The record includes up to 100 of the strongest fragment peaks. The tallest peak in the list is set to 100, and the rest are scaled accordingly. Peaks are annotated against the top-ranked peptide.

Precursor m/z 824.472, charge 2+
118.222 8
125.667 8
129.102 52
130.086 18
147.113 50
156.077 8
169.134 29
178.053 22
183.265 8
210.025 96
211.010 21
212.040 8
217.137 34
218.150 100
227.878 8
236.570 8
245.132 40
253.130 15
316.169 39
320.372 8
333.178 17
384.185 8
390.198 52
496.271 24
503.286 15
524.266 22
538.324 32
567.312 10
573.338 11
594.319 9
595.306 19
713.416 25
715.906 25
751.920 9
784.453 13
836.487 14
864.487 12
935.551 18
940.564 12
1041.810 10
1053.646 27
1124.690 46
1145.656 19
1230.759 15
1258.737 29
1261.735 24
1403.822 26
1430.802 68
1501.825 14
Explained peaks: 147.11 y1 +K | 218.15 y2 +A | 333.18 y3 +D | 390.20 y4 +G | 503.29 y5 +L | 713.42 y7 +PL | 784.45 y8 +A | 940.56 y9 +R | 1053.65 y10 +L | 1124.69 y11 +A | 1261.74 y12 +H | 1403.82 y14 +AA | 245.13 b2 +IM | 316.17 b3 +A | 524.27 b5 +AH | 595.31 b6 +A | 864.49 b8 +LR | 1145.66 b11 +APL | 573.34 b11(2+) | 1258.74 b12 +L | 1430.80 b14 +GD | 715.91 b14(2+) | 1501.83 b15 +A | 129.10 y1-H2O | 130.09 y1-NH3 | 217.14 a2 | 496.27 a5 | 567.31 a6 | 1230.76 a12
Candidates: {"IMAAHALRAPLLGDAK": "99%"}
Mods: none; Chemical formula: C73H126N22O19S; Monoisotopic mass: 1646.9290 Da; Backbone bonds with an ion: 13 of 15; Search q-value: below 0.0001; Protein: Pseudouridylate synthase RPUSD4, mitochondrial (LtaPh_0102800, A0A640K7I0); Protein positions: 324-339; Taxon: Leishmania tarentolae; Precursor neutral mass: 1646.929 Da; Order not fixed by the main ion series: I1-M2, P10-L11

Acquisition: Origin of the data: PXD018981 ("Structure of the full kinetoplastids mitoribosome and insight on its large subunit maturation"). Species listed for the study: Leishmania tarentolae and Trypanosoma cruzi cruzi. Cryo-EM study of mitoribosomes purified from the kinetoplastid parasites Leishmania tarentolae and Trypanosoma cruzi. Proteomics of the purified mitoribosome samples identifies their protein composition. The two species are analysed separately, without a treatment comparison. Proteins were cut into peptides with trypsin. Acquisition details: instrument Q Exactive, fragmentation HCD.